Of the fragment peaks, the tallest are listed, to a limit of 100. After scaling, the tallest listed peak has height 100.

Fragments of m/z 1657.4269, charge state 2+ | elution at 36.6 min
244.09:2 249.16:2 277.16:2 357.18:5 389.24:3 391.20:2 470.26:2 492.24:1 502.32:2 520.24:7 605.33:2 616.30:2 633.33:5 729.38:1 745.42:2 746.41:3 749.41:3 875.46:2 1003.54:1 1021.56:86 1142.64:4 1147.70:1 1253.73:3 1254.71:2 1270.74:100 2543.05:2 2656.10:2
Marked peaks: y3 at 389.24, y4 at 502.32, b10 at 1270.74, b10-NH3 at 1253.73, internal NLLE at 470.26
Best match: KQLVNLKM(ox)IWISHLHADHHLGIPNLLEK, probability 0.60
Neutral mass: 3312.839 Da

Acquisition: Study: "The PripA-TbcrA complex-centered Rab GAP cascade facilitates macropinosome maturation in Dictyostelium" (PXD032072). Sample from Dictyostelium discoideum. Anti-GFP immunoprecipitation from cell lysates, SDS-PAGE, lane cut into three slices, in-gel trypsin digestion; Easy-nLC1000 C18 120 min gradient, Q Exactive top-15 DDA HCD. The protein sample was treated with trypsin for digestion. Mass spectrometer: Q Exactive. Fragmentation method: HCD.